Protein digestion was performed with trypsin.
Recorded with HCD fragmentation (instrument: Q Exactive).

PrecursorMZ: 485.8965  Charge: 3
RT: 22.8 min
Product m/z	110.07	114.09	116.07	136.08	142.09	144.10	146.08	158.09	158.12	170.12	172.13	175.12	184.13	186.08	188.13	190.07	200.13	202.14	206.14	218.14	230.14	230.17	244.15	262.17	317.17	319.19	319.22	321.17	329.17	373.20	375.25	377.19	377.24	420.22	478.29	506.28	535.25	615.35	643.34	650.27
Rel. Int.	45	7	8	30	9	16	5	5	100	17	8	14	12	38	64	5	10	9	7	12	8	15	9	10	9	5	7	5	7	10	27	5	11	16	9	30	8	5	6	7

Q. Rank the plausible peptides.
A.
* [+229.1629]-FEHYDDSSAR, 99%

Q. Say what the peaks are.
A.
110.07,H immonium
136.08,Y immonium
506.28,b2
420.22,y4
230.17,intact tag
175.12,y1
377.24,b1
478.29,a2
535.25,y5
650.27,y6
643.34,b3
615.35,a3
158.09,y1-NH3

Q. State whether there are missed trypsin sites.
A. None were missed.

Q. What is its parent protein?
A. Cardiomyopathy-associated protein 5 (Cmya5, Q70KF4), residues 3355 to 3364.

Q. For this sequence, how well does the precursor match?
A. We calculate m/z 485.8949, so the error is +3.3 ppm.